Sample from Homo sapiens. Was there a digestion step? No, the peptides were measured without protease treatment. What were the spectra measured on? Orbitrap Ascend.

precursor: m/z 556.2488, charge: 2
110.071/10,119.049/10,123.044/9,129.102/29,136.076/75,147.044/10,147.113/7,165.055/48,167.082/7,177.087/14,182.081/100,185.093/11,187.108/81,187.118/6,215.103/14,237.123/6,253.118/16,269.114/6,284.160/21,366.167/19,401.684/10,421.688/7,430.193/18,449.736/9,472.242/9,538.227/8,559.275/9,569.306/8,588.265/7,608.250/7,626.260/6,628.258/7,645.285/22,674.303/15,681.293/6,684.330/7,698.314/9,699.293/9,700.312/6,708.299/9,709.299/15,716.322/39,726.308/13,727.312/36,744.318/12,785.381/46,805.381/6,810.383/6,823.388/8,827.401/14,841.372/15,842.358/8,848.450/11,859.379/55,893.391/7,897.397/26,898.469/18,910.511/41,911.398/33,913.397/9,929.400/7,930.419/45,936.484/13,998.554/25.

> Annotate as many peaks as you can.
y1+ = 182.081 | a2+ = 187.108 | imm(Y) = 136.076 | b8+ = 859.379 | b9+ = 930.419 | y8+ = 897.397 | b8++ = 430.193 | y2+ = 253.118 | b8-H2O+ = 841.372 | b6+ = 674.303 | b2+ = 215.103 | b7++ = 401.684 | b9-NH3+ = 913.397 | b4+ = 472.242 | b5+ = 559.275 | b8-NH3+ = 842.358

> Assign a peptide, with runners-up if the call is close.
DVKESDQGAY, 99%

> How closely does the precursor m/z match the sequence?
The error is +0.1 ppm, given a calculated m/z of 556.2487.